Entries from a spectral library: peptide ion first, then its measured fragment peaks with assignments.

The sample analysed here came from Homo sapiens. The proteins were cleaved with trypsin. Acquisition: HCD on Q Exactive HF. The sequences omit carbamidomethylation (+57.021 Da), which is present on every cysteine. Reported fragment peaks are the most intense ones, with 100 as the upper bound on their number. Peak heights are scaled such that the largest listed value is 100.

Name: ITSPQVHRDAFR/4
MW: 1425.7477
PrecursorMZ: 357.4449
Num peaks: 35
110.0709 17 immonium H
114.8486 10
116.0707 13
120.0809 77 immonium F
120.0899 10
129.1017 41
142.1223 14
143.0813 16
143.1172 12
147.1137 11
161.0916 47 int. TS-CO
172.4956 12
175.1197 65 y1
187.1430 12 a2
189.0867 15 int. TS
211.5989 61
226.1185 13 int. PQ
228.1341 12 int. QV
272.1717 34
308.1768 19
367.1913 13
369.2219 17
375.8672 40 y9+++
387.1882 11
393.2242 77 y3
401.2071 18 y6++
450.7425 22 y7++
451.2305 11
486.3025 56
508.2545 15 y4
514.7719 21 y8++
515.2704 45
563.3006 100 y9++
583.3192 35
600.3469 43
Certainty: confident